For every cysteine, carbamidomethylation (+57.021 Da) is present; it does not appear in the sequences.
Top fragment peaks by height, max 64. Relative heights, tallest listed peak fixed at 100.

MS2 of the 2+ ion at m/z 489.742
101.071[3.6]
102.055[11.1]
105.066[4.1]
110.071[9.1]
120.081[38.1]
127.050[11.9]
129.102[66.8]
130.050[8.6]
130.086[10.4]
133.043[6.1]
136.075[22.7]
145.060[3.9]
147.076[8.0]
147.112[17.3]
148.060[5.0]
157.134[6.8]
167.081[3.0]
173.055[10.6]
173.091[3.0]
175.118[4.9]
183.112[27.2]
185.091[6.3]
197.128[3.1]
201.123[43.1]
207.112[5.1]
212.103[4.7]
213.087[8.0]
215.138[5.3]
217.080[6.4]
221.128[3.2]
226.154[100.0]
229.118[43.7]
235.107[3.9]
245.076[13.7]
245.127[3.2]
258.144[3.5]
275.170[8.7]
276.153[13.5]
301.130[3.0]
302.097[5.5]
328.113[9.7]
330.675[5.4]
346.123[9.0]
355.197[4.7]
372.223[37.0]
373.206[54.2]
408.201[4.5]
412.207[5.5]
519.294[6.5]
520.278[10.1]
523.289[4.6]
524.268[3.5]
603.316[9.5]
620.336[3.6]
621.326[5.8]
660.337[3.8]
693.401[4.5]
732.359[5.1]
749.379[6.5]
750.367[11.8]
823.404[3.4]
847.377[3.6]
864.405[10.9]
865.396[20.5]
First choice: IDETFPKQ[Deamidated], confident, 99%
Theoretical neutral mass: 977.4706 Da
Cleavages seen: 7 of 7
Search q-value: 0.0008
From protein: Apolipoprotein C-I (apoc1, A0A1S3N6L4)
Residues: 80-87
Organism: Salmo salar
Observed mass: 977.469 Da
What each peak is: {"y(1)": 148.060, "y(2)": 276.153, "y(3)": 373.206, "y(4)": 520.278, "y(5)": 621.326, "y(6)": 750.367, "y(7)": 865.396, "b(2)": 229.118, "y(1)-H2O": 130.050, "y(2)-H2O": 258.144, "y(3)-H2O": 355.197, "y(5)-H2O": 603.316, "y(6)-H2O": 732.359, "y(7)-H2O": 847.377, "a(2)": 201.123, "DET-H2O internal": 328.113, "DET internal": 346.123, "E immonium": 102.055, "F immonium": 120.081}

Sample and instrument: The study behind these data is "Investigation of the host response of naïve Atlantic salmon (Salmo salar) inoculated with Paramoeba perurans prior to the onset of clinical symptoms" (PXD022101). The biological material was derived from Salmo salar. Digest: trypsin. Instrument = Q Exactive; fragmentation = HCD.